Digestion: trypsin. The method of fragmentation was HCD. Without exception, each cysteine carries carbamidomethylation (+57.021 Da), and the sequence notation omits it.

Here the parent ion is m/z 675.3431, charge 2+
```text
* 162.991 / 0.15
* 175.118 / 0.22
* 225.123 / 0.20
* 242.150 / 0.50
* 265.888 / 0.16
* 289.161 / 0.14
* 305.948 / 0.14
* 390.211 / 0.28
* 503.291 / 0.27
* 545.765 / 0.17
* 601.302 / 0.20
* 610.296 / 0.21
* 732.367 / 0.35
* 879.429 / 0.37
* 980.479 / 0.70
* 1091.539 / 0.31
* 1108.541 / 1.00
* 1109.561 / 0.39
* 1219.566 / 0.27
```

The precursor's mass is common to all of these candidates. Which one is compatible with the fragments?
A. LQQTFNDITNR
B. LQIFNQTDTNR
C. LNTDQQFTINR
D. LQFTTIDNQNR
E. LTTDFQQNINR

The answer is A. How many b and y ions match? 9 for A, 5 for B, 3 for C, 4 for D and 2 for E.

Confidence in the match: confident, 99%
Peak assignments: 175.118 y1 +R, 289.161 y2 +N, 390.211 y3 +T, 503.291 y4 +I, 879.429 y7 +FND, 980.479 y8 +T, 1108.541 y9 +Q, 242.150 b2 +LQ, 732.367 b6, 545.765 y9-H2O 2+, 1219.566 y10-NH3, 225.123 b2-NH3, 601.302 b5-NH3, 1109.561 y9 isotope